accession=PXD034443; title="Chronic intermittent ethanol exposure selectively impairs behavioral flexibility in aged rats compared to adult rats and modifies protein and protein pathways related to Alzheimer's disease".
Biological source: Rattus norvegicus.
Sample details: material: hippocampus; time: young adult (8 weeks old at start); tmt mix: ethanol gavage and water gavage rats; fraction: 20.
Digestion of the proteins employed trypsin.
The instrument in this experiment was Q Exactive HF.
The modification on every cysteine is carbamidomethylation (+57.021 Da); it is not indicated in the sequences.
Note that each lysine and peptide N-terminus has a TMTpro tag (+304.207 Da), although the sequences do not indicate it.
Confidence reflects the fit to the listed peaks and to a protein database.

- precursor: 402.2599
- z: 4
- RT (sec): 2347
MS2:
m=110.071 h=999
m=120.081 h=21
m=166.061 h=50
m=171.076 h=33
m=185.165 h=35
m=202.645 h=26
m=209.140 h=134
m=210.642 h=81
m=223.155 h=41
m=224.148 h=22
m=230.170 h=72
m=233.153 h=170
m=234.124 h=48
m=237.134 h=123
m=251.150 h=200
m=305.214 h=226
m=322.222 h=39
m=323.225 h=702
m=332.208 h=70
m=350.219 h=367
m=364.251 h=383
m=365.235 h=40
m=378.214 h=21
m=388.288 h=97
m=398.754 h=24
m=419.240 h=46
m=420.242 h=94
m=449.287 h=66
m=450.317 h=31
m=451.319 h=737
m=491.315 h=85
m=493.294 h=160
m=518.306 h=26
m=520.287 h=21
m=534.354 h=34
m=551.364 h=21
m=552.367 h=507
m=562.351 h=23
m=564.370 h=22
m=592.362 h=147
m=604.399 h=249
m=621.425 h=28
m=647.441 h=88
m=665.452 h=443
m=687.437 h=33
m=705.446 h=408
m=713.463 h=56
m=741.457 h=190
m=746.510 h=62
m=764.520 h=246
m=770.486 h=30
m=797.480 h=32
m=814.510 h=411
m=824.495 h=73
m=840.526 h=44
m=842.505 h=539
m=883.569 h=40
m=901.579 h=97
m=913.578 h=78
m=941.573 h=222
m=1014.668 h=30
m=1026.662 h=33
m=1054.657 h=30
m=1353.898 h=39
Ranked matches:
1) TSVLHVLTK | 0.99
Formula: C61[13C]14H130N14[15N]4O19
Mass error: -0.4 ppm
Share of listed intensity explained: 69%
Cleavages seen: 7 of 8
From protein: Pyruvate dehydrogenase phosphatase regulatory subunit, mitochondrial (Pdpr, A0A8I5ZQQ3)
Position in protein: 259-267
Precursor neutral mass: 1605.010 Da
Annotated peaks: 110.071 -> immonium H | 209.140 -> int. HV-CO | 223.155 -> int. LH-CO | 237.134 -> int. HV | 251.150 -> int. LH | 305.214 -> tag ion | 350.219 -> int. VLH | 449.287 -> int. VLHV | 451.319 -> y1 | 493.294 -> b2 | 534.354 -> y2-H2O | 552.367 -> y2 | 564.370 -> a3 | 592.362 -> b3 | 647.441 -> y3-H2O | 665.452 -> y3 | 687.437 -> b4-H2O | 705.446 -> b4 | 746.510 -> y4-H2O | 764.520 -> y4 | 814.510 -> a5 | 824.495 -> b5-H2O | 842.505 -> b5 | 883.569 -> y5-H2O | 901.579 -> y5 | 913.578 -> a6 | 941.573 -> b6 | 1014.668 -> y6 | 1026.662 -> a7 | 1054.657 -> b7